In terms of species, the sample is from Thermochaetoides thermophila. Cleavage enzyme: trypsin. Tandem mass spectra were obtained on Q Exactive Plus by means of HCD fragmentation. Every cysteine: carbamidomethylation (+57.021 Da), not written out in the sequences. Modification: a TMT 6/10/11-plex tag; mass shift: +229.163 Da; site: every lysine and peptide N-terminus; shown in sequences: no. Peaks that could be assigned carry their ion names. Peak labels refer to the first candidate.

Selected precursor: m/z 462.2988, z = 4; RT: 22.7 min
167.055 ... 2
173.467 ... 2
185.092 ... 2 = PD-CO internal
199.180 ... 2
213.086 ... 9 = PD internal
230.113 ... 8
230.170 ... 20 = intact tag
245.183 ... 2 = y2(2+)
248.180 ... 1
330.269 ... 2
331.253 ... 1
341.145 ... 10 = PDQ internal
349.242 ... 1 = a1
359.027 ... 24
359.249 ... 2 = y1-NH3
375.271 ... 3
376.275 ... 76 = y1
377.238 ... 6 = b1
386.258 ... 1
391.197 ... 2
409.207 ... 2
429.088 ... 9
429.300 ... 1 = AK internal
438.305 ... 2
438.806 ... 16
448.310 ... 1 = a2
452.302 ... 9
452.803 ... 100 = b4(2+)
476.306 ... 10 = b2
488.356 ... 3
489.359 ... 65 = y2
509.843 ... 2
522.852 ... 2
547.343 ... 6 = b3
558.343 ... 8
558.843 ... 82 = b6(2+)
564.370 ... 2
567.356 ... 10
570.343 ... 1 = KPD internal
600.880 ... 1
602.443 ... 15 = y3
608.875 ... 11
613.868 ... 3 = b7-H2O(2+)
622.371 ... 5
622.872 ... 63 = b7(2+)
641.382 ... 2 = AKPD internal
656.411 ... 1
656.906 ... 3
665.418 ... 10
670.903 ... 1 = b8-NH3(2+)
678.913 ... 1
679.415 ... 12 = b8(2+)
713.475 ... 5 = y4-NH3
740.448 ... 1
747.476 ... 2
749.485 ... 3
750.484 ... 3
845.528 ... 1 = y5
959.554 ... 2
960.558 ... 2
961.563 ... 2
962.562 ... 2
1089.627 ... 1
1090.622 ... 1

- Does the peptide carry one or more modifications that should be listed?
  Modifications to report: none.

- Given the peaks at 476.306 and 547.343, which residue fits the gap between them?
  They sit 71.037 apart, and that matches alanine (A) (residue mass 71.037).

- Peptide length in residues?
  It contains 10 residues.

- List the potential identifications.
  1. FVAKPDQLIK | 99%